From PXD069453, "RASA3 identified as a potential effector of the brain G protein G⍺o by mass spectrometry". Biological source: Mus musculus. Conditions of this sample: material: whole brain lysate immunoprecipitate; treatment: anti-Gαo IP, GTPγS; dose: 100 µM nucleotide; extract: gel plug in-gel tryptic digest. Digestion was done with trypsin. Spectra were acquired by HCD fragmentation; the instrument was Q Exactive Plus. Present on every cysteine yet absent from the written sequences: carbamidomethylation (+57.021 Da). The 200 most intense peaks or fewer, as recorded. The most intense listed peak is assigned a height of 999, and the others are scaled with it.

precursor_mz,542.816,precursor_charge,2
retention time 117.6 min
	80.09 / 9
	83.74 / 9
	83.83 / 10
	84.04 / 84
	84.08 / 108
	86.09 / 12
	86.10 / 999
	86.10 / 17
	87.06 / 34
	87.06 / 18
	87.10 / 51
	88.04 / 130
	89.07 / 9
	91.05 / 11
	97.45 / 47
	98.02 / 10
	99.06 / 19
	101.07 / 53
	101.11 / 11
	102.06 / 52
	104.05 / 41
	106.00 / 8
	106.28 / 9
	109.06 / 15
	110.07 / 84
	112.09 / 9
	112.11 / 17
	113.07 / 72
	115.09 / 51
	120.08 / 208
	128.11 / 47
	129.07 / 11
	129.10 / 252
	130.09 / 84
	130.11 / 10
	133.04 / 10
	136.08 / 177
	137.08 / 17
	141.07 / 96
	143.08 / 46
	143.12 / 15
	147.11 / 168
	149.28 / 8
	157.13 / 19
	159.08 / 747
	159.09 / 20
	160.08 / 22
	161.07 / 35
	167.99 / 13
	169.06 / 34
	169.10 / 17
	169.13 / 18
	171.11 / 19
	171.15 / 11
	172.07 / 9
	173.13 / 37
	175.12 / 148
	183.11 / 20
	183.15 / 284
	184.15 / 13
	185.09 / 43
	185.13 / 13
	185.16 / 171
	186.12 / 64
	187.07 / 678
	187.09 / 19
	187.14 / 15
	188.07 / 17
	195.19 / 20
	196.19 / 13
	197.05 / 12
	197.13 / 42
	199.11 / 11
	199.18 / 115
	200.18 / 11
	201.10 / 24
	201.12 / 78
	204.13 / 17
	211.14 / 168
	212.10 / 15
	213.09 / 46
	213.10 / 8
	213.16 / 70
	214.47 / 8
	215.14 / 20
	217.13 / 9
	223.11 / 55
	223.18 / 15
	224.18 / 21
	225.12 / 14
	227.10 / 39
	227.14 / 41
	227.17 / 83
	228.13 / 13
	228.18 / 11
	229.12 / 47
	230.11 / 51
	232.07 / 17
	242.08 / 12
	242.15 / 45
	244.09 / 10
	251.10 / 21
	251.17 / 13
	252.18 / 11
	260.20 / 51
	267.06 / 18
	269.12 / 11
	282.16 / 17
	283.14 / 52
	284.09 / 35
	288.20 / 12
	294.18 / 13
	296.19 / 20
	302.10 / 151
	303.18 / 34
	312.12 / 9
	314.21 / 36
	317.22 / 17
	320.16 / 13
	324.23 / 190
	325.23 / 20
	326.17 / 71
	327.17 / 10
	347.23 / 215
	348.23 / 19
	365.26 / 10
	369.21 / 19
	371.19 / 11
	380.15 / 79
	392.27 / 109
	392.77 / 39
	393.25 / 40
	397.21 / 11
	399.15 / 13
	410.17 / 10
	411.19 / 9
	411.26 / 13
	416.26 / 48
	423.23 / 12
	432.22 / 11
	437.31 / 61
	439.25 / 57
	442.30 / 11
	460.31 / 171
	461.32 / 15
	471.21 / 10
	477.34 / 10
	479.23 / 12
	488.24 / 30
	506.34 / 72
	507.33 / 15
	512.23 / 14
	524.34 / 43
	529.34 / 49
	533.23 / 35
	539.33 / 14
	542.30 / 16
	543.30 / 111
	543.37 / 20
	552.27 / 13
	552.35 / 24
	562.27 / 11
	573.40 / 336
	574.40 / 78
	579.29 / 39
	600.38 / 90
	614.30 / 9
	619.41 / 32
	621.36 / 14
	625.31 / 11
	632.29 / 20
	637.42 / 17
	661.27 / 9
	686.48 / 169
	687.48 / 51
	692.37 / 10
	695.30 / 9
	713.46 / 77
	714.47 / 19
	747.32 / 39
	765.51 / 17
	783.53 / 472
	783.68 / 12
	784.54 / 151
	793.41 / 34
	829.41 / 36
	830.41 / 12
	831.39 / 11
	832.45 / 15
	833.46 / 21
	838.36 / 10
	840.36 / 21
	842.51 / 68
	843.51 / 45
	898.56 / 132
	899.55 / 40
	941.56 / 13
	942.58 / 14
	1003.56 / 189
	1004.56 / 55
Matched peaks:
y1: 147.11
y2: 260.20
y3: 347.23
y4: 460.31
y5: 573.40
y6: 686.48
y7: 783.53
y7(2+): 392.27
y8: 898.56
b2: 187.07
b3: 302.10
b4: 399.15
b5: 512.23
b6: 625.31
y1-18: 129.10
y1-17: 130.09
y4-18: 442.30
b2-18: 169.06
b3-18: 284.09
a1: 88.04
a2: 159.08
IS-28 internal: 173.13
IS-18 internal: 183.11
PI-28 internal: 183.15
DP-28 internal: 185.09
IL-28 internal: 199.18
IS internal: 201.12
PI internal: 211.14
DP internal: 213.09
IL internal: 227.17
LIS-18 internal: 296.19
LIS internal: 314.21
PIL internal: 324.23
DPI internal: 326.17
ADPI internal: 397.21
PILI internal: 437.31
DPIL internal: 439.25
PILIS internal: 524.34
PILISL internal: 637.42
immonium K-17: 84.08
immonium L/I: 86.10
immonium K: 101.11
y1-18 13C: 130.11
a2 13C: 160.08
PI-28 internal 13C: 184.15
b2 13C: 188.07
IL-28 internal 13C: 200.18
IL internal 13C: 228.18
PIL internal 13C: 325.23
DPI internal 13C: 327.17
y3 13C: 348.23
y7(2+) 13C: 392.77
y4 13C: 461.32
y5 13C: 574.40
y6 13C: 687.48
y7 13C: 784.54
Match: N[Deamidated]ADPILISLK (confidence 0.98)
PTMs: deamidation on N1
Molecular formula: C49H85N11O16
Intensity explained: 60%
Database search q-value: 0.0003
Protein's organism: Mus musculus
Residues the ladder does not order: N1-A2